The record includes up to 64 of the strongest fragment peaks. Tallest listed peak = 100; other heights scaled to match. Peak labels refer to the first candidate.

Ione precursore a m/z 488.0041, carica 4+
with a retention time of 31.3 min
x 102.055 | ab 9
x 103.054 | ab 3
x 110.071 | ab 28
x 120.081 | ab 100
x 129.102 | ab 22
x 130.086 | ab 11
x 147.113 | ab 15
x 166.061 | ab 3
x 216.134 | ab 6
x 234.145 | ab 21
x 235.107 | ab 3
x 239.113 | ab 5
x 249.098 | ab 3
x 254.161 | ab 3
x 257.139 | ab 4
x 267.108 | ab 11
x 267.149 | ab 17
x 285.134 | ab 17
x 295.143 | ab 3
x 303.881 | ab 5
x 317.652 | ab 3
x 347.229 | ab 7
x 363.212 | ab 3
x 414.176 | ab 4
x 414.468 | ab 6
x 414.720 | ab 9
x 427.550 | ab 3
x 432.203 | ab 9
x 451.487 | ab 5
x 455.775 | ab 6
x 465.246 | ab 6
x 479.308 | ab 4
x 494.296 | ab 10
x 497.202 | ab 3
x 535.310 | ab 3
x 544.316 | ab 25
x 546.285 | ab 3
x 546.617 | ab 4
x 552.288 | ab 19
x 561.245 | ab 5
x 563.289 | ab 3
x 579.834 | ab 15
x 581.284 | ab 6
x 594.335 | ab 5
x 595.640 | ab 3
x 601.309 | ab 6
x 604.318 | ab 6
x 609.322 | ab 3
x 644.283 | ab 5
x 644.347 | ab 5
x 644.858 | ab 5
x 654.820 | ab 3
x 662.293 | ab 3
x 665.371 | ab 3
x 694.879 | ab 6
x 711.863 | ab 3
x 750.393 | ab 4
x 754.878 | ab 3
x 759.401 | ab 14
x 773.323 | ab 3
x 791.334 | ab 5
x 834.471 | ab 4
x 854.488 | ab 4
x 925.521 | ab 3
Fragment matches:
y1+ +K 147.113
y2+ +S 234.145
y3+ +L 347.229
y4+ +F 494.296
y5+ +D 609.322
y7+ +PK 834.471
y9++ +PR 544.316
y9+++ 363.212
y10++ +A 579.834
y12++ +TE 694.879
y13++ +E 759.401
y14+++ +H 552.288
y14++++ 414.468
y15+++ +F 601.309
b2+ +FF 295.143
b3+ +H 432.203
b4+ +E 561.245
b5+ +T 662.293
b6+ +E 791.334
y1-H2O+ 129.102
y1-NH3+ 130.086
y2-H2O+ 216.134
y9-H2O++ 535.310
y13-H2O++ 750.393
b5-H2O+ 644.283
b6-H2O+ 773.323
a2+ 267.149
internal-HE-CO 239.113
internal-HE-H2O 249.098
internal-PR 254.161
internal-FH-CO 257.139
internal-HE 267.108
internal-FH 285.134
internal-FHE 414.176
internal-PRPK 479.308
internal-HETE 497.202
internal-PRPKD 594.335
immonium E 102.055
immonium H 110.071
immonium F 120.081
y14++++ M+1 414.720
Peptide call: FFHETEAPRPKDFLSK
Confidence: confident
Mods: none; Formula: C91H133N23O25; Calculated mass: 1947.9843 Da; Bond coverage: 13 of 15; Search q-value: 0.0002; Source protein: NADH dehydrogenase [ubiquinone] 1 alpha subcomplex subunit 6 (NDUFA6, P56556); Order not shown by the fragments: P8-R9, P10-K11

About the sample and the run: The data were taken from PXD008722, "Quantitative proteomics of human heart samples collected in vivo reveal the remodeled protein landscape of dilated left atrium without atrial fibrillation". In terms of species, the sample is from Homo sapiens. The sample: material: right atrium biopsy; clinical group: mitral valve regurgitation; fraction: 5. Cleavage enzyme: trypsin. The peptide ions were fragmented by HCD; the mass spectrometer was Q Exactive.